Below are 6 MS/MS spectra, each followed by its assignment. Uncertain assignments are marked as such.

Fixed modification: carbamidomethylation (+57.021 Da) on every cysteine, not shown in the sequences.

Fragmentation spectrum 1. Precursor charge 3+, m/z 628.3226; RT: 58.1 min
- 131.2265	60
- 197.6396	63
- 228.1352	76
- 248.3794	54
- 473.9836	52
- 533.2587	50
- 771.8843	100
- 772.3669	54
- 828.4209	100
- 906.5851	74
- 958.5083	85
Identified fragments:
mz,ion
228.14,b2
771.88,y13^2
828.42,y14^2
958.51,y8
Peptide: LNLSCIHSPVVN[Deamidated]ELMR
Estimated confidence: 50%
Runners-up: something unlisted (prob. 50%)

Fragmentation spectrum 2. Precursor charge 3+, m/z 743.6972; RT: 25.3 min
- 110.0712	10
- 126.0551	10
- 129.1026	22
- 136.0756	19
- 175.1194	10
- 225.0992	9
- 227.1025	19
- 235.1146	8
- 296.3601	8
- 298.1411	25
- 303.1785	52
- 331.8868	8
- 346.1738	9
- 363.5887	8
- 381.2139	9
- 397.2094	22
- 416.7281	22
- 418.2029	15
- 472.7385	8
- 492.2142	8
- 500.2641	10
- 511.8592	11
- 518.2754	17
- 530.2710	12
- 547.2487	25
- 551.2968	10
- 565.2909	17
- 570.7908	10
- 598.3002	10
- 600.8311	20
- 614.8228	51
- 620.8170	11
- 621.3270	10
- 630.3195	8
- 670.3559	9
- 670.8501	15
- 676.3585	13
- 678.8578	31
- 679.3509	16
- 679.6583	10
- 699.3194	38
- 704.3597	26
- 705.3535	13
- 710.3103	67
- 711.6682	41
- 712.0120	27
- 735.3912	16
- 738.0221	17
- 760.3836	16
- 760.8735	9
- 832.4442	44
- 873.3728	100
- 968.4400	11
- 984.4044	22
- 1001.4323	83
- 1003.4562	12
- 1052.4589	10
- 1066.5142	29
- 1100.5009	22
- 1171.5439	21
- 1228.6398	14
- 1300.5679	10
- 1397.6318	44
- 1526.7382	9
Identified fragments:
mz,ion
110.07,imm. H
136.08,imm. Y
175.12,y1
225.10,int. SH
227.10,int. PE
298.14,int. PEA
303.18,y3
381.21,b4
397.21,int. PEAV
416.73,b7^2
418.20,y4
492.21,y8-18^2
500.26,b5-18
518.28,b5
547.25,y5
565.29,b10^2
614.82,b11^2
670.36,b12-17^2
676.36,a6
678.86,b12^2
699.32,y12^2
704.36,b6
710.31,y6
735.39,int. PVSHWK
738.02,precursor-17^3
760.38,b13^2
832.44,b7
873.37,y7
968.44,y16^2
984.40,y8-17
1001.43,y8
1066.51,y18^2
1100.50,y9
1171.54,y10
1228.64,b11
1300.57,y11
1397.63,y12
Peptide: PPVSHWKPEAVQYYEDGAR
Estimated confidence: 99%
Runners-up: none close

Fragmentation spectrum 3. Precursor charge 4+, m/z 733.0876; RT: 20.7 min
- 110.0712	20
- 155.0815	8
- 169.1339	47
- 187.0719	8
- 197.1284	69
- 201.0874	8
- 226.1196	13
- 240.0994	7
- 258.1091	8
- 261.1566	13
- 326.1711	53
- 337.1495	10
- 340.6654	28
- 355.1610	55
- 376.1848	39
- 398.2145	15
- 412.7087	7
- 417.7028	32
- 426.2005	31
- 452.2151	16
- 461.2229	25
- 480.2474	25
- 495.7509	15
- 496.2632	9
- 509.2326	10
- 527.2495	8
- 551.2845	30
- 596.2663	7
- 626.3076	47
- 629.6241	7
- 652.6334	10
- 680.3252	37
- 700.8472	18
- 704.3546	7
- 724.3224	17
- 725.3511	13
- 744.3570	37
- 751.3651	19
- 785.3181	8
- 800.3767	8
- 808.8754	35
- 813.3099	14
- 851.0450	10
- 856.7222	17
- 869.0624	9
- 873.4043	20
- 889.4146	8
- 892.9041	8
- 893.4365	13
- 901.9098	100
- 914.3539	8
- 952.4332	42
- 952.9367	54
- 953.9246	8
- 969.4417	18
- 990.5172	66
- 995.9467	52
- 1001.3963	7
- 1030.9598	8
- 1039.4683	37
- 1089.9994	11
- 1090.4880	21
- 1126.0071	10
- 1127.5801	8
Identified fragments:
mz,ion
110.07,imm. H
155.08,int. PG
169.13,a2
187.07,int. GE
197.13,b2
201.09,int. AE
226.12,int. PGA
240.10,int. GAE-18
258.11,int. GAE
261.16,y2
326.17,b3
355.16,int. AEPG
398.21,y3
426.20,int. PGAEA
480.25,b5
527.25,int. PGAEAT
551.28,b6
626.31,y5
680.33,b7
700.85,y13^2
744.36,y14^2
751.37,b8
808.88,y15^2
873.40,y16^2
892.90,y17-18^2
901.91,y17^2
952.43,y18^2
952.94,y18^2 M+1
990.52,y9
995.95,y19^2
1030.96,y20-17^2
1039.47,y20^2
1090.00,y21^2
1127.58,y10
Peptide: [Delta:H(2)C(2)]-VAEPGAEATSSTGEESGSEHPPAVPMHNK
Estimated confidence: 90%
Runners-up: none close

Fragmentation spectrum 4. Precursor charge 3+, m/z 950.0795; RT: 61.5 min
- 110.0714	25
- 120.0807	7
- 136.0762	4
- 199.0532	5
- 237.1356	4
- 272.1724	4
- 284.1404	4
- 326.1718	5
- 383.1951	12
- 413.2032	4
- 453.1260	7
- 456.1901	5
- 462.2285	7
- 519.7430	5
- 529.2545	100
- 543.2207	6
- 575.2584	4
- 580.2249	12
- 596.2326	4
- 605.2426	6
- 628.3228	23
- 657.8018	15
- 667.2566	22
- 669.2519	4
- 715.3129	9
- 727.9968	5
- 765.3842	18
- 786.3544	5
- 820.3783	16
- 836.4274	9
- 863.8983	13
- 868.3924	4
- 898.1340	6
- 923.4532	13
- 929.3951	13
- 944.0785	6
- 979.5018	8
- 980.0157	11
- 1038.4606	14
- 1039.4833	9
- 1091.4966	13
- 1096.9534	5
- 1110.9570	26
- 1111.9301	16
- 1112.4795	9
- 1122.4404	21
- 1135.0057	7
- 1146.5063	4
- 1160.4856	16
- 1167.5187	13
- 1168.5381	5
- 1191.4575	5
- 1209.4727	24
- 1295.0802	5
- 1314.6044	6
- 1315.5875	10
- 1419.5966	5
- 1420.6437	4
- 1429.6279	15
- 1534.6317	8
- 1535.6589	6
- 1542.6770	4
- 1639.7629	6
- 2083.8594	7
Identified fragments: none
Peptide: no confident match

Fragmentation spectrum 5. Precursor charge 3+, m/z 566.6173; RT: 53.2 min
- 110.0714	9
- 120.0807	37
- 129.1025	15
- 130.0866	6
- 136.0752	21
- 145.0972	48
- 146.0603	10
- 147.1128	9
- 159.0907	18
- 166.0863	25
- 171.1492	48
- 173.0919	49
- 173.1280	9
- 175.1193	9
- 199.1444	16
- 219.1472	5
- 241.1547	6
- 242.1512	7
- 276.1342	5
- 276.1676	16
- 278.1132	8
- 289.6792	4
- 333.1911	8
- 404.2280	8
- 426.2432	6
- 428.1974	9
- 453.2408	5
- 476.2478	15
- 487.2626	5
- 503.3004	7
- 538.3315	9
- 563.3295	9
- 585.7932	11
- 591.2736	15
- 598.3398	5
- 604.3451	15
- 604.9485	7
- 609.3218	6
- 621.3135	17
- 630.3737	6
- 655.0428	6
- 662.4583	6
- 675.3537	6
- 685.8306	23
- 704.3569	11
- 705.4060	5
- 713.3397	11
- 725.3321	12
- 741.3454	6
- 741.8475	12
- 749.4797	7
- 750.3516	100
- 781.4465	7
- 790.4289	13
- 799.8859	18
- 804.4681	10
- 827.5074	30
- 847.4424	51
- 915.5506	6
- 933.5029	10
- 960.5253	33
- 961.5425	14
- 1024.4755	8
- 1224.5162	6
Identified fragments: none
Peptide: no confident match

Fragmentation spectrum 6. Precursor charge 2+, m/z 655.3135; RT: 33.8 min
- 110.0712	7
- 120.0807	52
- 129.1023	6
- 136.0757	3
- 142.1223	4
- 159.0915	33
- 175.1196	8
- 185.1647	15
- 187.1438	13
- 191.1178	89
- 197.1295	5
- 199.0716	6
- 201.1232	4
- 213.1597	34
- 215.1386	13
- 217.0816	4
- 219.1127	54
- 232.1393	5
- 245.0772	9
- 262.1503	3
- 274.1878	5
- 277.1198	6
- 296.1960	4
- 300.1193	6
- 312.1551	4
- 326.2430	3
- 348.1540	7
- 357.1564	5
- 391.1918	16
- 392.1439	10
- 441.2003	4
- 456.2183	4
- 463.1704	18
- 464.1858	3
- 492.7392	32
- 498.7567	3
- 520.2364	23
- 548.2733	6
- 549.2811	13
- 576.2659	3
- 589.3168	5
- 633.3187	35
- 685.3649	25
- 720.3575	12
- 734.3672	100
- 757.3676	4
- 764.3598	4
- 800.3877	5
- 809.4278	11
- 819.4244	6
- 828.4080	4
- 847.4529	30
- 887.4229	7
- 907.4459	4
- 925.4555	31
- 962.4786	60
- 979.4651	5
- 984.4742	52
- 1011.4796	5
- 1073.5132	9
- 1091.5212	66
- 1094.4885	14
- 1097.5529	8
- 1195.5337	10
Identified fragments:
mz,ion
120.08,imm. F
175.12,y1
187.14,int. IT-28
191.12,a2
197.13,int. IT-18
199.07,int. ES-18
215.14,int. IT
217.08,int. ES
219.11,b2
245.08,int. ED
277.12,int. FE
348.15,b3
391.19,y3
392.14,int. FED
520.24,y4
548.27,a5
576.27,b5
633.32,y5
734.37,y6
847.45,y7
962.48,y8
1073.51,y9-18
1091.52,y9
Peptide: AFEDITLESER
Estimated confidence: 99%
Runners-up: none close

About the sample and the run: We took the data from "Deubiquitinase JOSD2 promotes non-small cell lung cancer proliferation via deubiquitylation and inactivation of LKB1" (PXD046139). Material from Homo sapiens was analysed. Experimental condition: material: cell lysate affinity pull-down. The proteins underwent trypsin digestion. Instrument and fragmentation method: Q Exactive Plus, HCD.